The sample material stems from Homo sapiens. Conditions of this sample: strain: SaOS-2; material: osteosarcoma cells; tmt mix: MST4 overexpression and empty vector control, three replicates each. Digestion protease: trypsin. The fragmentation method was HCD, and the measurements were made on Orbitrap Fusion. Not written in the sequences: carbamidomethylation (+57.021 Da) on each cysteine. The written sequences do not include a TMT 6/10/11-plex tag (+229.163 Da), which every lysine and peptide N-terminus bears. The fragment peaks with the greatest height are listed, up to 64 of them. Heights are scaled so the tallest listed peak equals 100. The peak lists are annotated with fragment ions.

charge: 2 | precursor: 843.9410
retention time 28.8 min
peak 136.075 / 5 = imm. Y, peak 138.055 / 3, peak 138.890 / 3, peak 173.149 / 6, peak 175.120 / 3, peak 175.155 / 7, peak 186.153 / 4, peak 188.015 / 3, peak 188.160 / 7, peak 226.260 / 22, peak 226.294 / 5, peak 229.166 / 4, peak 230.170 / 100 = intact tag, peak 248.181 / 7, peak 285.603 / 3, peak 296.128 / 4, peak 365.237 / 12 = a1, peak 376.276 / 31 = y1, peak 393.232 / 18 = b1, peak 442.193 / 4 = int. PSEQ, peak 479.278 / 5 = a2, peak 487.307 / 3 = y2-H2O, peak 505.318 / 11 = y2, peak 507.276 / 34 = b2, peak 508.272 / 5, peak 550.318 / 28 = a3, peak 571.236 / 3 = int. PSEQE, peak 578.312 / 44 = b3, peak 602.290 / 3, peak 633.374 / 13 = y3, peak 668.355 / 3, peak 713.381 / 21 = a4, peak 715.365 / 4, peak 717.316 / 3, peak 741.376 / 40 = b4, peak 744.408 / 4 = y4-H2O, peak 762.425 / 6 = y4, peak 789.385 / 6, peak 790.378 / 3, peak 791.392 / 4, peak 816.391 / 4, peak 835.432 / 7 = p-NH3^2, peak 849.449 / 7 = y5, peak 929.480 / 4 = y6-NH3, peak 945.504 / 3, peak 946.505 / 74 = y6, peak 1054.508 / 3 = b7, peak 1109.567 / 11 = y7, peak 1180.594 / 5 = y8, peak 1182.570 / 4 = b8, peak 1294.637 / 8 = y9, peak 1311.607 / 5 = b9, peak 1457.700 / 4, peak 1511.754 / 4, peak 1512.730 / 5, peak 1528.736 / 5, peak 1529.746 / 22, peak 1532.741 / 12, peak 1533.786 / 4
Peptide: YNAYPSEQEK
Confidence: 99%
Other candidates: none close
Molecular formula: C70[13C]8H117N15[15N]2O24
Error: +0.5 ppm
Matched intensity: 75%
Bond coverage: 9 of 9
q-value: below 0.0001
Neutral mass: 1685.867 Da
Order not shown by the fragments: none